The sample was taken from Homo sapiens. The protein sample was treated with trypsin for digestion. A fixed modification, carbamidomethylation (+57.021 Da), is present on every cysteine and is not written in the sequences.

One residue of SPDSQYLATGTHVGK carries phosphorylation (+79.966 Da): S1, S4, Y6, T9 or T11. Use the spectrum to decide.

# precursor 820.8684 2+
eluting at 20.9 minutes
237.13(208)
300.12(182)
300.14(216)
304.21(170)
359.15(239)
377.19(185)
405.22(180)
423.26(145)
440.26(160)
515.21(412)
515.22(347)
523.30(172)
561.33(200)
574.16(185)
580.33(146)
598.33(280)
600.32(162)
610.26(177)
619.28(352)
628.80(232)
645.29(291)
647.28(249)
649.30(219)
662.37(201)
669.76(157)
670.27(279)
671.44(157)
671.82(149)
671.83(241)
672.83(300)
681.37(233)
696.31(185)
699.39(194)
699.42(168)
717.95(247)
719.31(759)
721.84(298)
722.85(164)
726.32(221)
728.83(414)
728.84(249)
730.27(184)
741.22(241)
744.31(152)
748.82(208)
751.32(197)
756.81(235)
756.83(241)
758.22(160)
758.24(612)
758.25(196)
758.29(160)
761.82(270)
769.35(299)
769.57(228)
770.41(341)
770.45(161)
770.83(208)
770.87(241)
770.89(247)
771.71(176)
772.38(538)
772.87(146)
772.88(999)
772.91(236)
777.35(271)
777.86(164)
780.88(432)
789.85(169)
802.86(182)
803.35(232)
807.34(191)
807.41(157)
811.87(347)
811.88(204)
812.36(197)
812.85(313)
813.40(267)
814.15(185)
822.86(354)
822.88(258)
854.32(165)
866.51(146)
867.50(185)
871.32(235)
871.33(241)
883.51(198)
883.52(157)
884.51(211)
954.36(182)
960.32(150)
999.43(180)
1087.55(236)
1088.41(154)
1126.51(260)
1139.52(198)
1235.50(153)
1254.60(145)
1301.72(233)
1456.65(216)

The signal assigned to b5 at 515.21, y10 at 1126.51 and y11 at 1254.60 is compatible with Y6 and not with S4. b6 at 758.24, y8 at 770.41 and b7 at 871.32 can be matched with the modification on Y6, but not with it on T9. The signal assigned to b5 at 515.21, y13²⁺ at 728.83 and y14²⁺ at 777.35 is compatible with Y6 and not with S1. The answer is Y6, corresponding to SPDSQY[Phospho]LATGTHVGK.

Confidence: 99%
Fragment matches: 440.26 y4, 598.33 y6, 699.39 y7, 770.41 y8, 883.51 y9, 1126.51 y10, 1254.60 y11, 1456.65 y13, 728.83 y13²⁺, 777.35 y14²⁺, 300.12 b3, 515.21 b5, 758.24 b6, 871.32 b7, 669.76 b12²⁺, 719.31 b13²⁺, 523.30 y5-H2O, 681.37 y7-H2O, 377.19 y8-NH3²⁺, 619.28 y11-NH3²⁺, 741.22 b6-NH3, 811.87 parent-H2O²⁺, 812.36 parent-NH3²⁺, 812.85 parent-NH3²⁺ 13C, 884.51 y9 13C